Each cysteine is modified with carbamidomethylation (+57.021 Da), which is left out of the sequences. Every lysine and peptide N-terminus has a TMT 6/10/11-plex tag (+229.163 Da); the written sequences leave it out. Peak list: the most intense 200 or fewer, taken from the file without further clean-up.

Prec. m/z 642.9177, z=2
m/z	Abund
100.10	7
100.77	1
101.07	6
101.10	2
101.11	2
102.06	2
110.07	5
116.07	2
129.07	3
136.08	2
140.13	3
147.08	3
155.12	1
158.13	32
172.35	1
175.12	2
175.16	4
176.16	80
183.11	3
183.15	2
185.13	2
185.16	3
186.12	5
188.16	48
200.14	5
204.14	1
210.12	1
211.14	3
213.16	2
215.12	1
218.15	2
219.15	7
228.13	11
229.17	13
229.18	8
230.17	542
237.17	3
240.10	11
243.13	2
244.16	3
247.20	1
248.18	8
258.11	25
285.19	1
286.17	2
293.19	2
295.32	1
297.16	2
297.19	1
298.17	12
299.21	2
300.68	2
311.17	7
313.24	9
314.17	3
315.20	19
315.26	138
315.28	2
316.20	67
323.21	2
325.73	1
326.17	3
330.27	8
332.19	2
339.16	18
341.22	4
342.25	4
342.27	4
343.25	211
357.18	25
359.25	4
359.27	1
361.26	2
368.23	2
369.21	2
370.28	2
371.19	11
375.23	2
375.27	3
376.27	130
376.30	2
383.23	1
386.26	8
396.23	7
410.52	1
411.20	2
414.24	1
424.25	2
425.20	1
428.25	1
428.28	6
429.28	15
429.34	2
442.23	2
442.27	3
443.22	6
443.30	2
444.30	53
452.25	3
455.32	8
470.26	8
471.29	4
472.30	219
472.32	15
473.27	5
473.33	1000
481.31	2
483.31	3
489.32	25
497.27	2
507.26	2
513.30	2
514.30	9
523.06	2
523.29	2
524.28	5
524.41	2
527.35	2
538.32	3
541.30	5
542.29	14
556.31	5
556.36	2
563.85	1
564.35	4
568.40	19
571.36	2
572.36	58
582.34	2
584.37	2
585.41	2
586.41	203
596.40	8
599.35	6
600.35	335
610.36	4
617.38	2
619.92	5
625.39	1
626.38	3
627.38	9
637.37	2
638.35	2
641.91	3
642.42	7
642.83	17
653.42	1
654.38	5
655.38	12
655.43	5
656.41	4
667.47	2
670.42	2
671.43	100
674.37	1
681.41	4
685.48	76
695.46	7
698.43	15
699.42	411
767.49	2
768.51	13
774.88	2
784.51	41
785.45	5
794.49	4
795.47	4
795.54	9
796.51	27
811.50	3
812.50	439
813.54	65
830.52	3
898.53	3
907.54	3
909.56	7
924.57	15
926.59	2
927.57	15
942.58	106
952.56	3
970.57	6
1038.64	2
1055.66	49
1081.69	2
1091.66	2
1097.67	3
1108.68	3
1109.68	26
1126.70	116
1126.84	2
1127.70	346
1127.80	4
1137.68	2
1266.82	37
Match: LEQVLPK
P(correct): 0.99
Mods: only the fixed ones
Monoisotopic mass: 1283.8219 Da
Mass error: -0.8 ppm
Matched intensity: 75%
Protein match: VWFA domain-containing protein (NEMVEDRAFT_v1g207953, A7S7E3)
Protein's organism: Nematostella vectensis
Observed mass: 1283.821 Da
Residues the ladder does not order: none
Fragment annotation: 376.27 y1 | 473.33 y2 | 586.41 y3 | 685.48 y4 | 813.54 y5 | 942.58 y6 | 343.25 b1 | 472.30 b2 | 600.35 b3 | 699.42 b4 | 812.50 b5 | 909.56 b6 | 359.25 y1-NH3 | 455.32 y2-H2O | 568.40 y3-H2O | 667.47 y4-H2O | 796.51 y5-NH3 | 924.57 y6-H2O | 582.34 b3-H2O | 681.41 b4-H2O | 794.49 b5-H2O | 315.26 a1 | 444.30 a2 | 572.36 a3 | 671.43 a4 | 784.51 a5 | 183.15 int. LP-CO | 185.16 int. VL-CO | 200.14 int. QV-CO | 211.14 int. LP | 213.16 int. VL | 228.13 int. QV | 240.10 int. EQ-H2O | 258.11 int. EQ | 339.16 int. EQV-H2O | 341.22 int. QVL | 357.18 int. EQV | 470.26 int. EQVL | 101.07 Imm-Q | 102.06 Imm-E | 230.17 tag ion

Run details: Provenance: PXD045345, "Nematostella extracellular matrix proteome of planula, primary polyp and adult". Derived from Nematostella vectensis. Sample details: material: decellularized mesoglea (extracellular matrix). The protein sample was treated with trypsin for digestion. Acquisition instrument: Q Exactive.